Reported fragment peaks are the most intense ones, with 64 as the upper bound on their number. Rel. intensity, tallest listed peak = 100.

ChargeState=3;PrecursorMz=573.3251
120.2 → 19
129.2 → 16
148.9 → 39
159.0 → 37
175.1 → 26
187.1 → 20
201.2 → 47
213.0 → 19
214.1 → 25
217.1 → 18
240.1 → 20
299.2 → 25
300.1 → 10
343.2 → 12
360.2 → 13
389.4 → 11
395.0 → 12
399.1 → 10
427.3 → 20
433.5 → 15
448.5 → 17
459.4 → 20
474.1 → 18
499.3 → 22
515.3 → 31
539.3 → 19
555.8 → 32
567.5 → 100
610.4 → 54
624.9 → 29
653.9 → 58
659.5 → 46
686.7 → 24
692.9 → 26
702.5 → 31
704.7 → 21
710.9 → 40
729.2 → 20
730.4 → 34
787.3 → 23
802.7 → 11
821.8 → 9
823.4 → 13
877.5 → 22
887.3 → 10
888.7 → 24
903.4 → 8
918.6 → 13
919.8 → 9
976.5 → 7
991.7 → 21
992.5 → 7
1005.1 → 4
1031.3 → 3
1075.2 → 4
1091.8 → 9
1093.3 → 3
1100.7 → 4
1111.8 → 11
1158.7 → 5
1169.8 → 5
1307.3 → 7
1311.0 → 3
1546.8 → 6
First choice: QGLLSEVNFASLVGKR
Confidence: high
Modified residues: none; Chemical formula: C76H128N22O23; Calculated mass: 1716.9523 Da; Precursor error: +0.7 ppm; Protein match: Mediator of RNA polymerase II transcription subunit 24 (Med24, Q99K74)
Marked peaks: 175.1: y1, 360.2: y3, 459.4: y4, 659.5: y6, 730.4: y7, 877.5: y8, 991.7: y9, 610.4: y11++, 653.9: y12++, 710.9: y13++, 474.1: y13+++, 299.2: b3, 499.3: b5, 343.2: y3-NH3, 567.5: parent-H2O+++, 120.2: imm(F), 992.5: y9 M+1

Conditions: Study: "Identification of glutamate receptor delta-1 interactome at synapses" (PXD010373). Sample origin: Mus musculus. The study maps proteins that bind the glutamate receptor delta-1 (GluD1) at developing synapses, to explain how it organises inhibitory synapses. GluD1 was immunoprecipitated from synaptic membrane fractions of postnatal day 15 mouse brains in three independent replicates, each compared with a control pull-down using total rabbit IgG. The sample: strain: Swiss; material: brain synaptic membrane fraction; time: postnatal day 15; extract: immunoprecipitation, on-bead tryptic digest. Digestion was done with trypsin. Measured on Orbitrap Fusion Lumos (HCD). Fragment masses are of low resolution, good to about 0.5 m/z.